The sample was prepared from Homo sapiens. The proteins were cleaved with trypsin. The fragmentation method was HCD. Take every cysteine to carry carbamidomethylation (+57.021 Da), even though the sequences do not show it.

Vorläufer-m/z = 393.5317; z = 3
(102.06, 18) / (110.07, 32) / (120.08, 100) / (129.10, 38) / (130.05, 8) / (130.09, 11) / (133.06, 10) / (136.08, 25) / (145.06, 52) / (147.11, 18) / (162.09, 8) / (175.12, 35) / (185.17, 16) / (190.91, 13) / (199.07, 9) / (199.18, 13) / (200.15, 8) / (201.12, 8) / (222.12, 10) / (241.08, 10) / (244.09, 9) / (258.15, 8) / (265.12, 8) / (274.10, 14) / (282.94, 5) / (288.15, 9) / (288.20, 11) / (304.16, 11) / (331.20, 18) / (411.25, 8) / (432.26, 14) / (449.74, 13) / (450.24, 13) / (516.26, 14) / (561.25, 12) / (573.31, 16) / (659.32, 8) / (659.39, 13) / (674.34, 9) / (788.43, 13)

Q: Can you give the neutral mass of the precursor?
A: The m/z less the proton mass (1.00728), all multiplied by 3, is 1177.573 Da.

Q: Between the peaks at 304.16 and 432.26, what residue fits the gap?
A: The step is 128.10; lysine (K) has residue mass 128.09 and matches it.

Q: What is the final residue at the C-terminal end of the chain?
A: Arginine, R.

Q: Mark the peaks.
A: y1 +R = 175.12 | y2 +E = 304.16 | y3 +K = 432.26 | y5 +NI = 659.39 | y6 +E = 788.43 | y8 2+ +DQ = 516.26 | y7-H2O 2+ = 449.74 | y7-NH3 2+ = 450.24 | imm(E) = 102.06 | imm(F) = 120.08

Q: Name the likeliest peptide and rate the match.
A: FDQENIKER
Estimated confidence: firm

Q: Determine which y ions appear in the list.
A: y1, y2, y3, y5, y6 and y8.

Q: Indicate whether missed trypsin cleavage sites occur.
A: Cleavage was missed after K7, for a total of 1.